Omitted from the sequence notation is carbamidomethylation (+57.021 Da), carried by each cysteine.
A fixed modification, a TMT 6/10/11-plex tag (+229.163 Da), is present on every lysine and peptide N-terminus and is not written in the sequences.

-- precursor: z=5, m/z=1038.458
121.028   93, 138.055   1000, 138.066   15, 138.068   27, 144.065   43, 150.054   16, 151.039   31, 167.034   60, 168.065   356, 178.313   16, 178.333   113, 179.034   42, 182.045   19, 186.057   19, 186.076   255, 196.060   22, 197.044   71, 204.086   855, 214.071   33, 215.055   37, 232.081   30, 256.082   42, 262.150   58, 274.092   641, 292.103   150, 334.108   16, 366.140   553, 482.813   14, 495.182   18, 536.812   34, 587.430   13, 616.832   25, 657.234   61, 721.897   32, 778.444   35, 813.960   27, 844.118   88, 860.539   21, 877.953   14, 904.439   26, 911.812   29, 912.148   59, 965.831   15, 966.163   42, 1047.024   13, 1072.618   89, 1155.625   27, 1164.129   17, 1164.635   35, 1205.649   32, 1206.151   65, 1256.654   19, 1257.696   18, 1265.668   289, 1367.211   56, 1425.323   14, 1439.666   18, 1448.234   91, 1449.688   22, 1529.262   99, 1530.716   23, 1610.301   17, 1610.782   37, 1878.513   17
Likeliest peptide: KLCPDCPLLAPLN[Glycan:HexNAc5Hex6NeuAc3]DSR
Confidence: very likely
PTMs: an N-glycan of composition HexNAc5Hex6NeuAc3 on N13
Monoisotopic mass: 5187.2544 Da
Bond coverage: 8 of 15
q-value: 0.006
Taxon: Bos taurus
Neutral mass: 5187.254 Da
Order taken from the database: L2-C3, P4-D5, P7-L8, P11-D14, S15-R16
Fragment annotation: 138.055 [oxonium HexNAc fragment], 204.086 [oxonium HexNAc], 274.092 [oxonium NeuAc-H2O], 366.140 [oxonium HexHexNAc], 168.065 [oxonium HexNAc-2H2O], 1265.668 [Y1++], 186.076 [oxonium HexNAc-H2O], 292.103 [oxonium NeuAc], 1529.262 [Y4++], 1448.234 [Y3++], 1072.618 [b5+], 844.118 [Y1+++], 657.234 [oxonium HexHexNAcNeuAc], 912.148 [Y2+++ isotope], 262.150 [y2+], 1367.211 [Y2++], 144.065 [oxonium HexNAc fragment], 966.163 [Y3+++ isotope], 1164.635 [Y0++ isotope], 778.444 [b9++], 536.812 [b5++], 721.897 [b8++], 911.812 [Y2+++], 813.960 [b10++], 616.832 [b6++], 1449.688 [y13-H2O+], 860.539 [b3+], 1164.129 [Y0++], 1610.301 [Y5++], 965.831 [Y3+++], 587.430 [b1+]

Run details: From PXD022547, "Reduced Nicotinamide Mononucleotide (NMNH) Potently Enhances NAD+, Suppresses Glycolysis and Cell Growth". The biological source of the sample is Homo sapiens. Sample conditions: material: cultured cells. Enzymatic digestion was performed using trypsin. Instrument used: Orbitrap Fusion Lumos. Fragmentation used: HCD.